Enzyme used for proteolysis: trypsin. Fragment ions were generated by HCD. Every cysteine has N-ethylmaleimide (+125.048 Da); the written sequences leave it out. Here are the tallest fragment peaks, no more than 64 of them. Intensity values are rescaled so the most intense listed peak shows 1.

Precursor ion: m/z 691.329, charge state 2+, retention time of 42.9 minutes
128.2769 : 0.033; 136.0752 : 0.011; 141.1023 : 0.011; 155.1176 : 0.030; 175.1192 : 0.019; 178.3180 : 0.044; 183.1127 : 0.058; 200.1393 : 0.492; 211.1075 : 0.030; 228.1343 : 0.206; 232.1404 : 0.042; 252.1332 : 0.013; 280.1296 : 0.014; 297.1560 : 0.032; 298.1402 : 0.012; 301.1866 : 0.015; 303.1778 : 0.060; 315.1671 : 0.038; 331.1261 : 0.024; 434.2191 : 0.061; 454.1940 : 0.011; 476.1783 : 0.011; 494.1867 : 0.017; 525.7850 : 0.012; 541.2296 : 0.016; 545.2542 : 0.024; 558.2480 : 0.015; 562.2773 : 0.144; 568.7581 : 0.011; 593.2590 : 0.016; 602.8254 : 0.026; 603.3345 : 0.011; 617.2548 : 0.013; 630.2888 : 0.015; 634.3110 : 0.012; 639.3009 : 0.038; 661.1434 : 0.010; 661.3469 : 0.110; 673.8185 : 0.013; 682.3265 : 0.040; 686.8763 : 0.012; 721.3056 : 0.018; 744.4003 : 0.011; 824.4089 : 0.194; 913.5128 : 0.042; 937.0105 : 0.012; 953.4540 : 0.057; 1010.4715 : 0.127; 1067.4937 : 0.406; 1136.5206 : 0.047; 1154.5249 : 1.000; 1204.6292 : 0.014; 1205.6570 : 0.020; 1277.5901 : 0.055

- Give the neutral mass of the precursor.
  1380.643 Da, found by subtracting 1.00728 from the m/z and multiplying the difference by 2.

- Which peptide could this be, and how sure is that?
  NLSGGEYVQMAGR
Estimated probability: 99%

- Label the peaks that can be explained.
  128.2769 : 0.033 [n/a]; 136.0752 : 0.011 [Y immonium]; 141.1023 : 0.011 [n/a]; 155.1176 : 0.030 [n/a]; 175.1192 : 0.019 [y1]; 178.3180 : 0.044 [n/a]; 183.1127 : 0.058 [n/a]; 200.1393 : 0.492 [a2]; 211.1075 : 0.030 [b2-NH3]; 228.1343 : 0.206 [b2]; 232.1404 : 0.042 [y2]; 252.1332 : 0.013 [n/a]; 280.1296 : 0.014 [n/a]; 297.1560 : 0.032 [b3-H2O]; 298.1402 : 0.012 [b3-NH3]; 301.1866 : 0.015 [n/a]; 303.1778 : 0.060 [y3]; 315.1671 : 0.038 [b3]; 331.1261 : 0.024 [internal SGGE]; 434.2191 : 0.061 [y4]; 454.1940 : 0.011 [n/a]; 476.1783 : 0.011 [n/a]; 494.1867 : 0.017 [n/a]; 525.7850 : 0.012 [n/a]; 541.2296 : 0.016 [b6-NH3]; 545.2542 : 0.024 [y5-NH3]; 558.2480 : 0.015 [b6]; 562.2773 : 0.144 [y5]; 568.7581 : 0.011 [y11-H2O^2+]; 593.2590 : 0.016 [n/a]; 602.8254 : 0.026 [n/a]; 603.3345 : 0.011 [n/a]; 617.2548 : 0.013 [n/a]; 630.2888 : 0.015 [n/a]; 634.3110 : 0.012 [y12^2+]; 639.3009 : 0.038 [n/a]; 661.1434 : 0.010 [n/a]; 661.3469 : 0.110 [y6]; 673.8185 : 0.013 [n/a]; 682.3265 : 0.040 [precursor-H2O^2+]; 686.8763 : 0.012 [n/a]; 721.3056 : 0.018 [n/a]; 744.4003 : 0.011 [n/a]; 824.4089 : 0.194 [y7]; 913.5128 : 0.042 [n/a]; 937.0105 : 0.012 [n/a]; 953.4540 : 0.057 [y8]; 1010.4715 : 0.127 [y9]; 1067.4937 : 0.406 [y10]; 1136.5206 : 0.047 [y11-H2O]; 1154.5249 : 1.000 [y11]; 1204.6292 : 0.014 [n/a]; 1205.6570 : 0.020 [n/a]; 1277.5901 : 0.055 [n/a]

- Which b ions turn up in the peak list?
  b2, b3 and b6.

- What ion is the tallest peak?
  The peak at m/z 1154.5249 is assigned to y11, which represents the last 11 residues (SGGEYVQMAGR), charge 1+.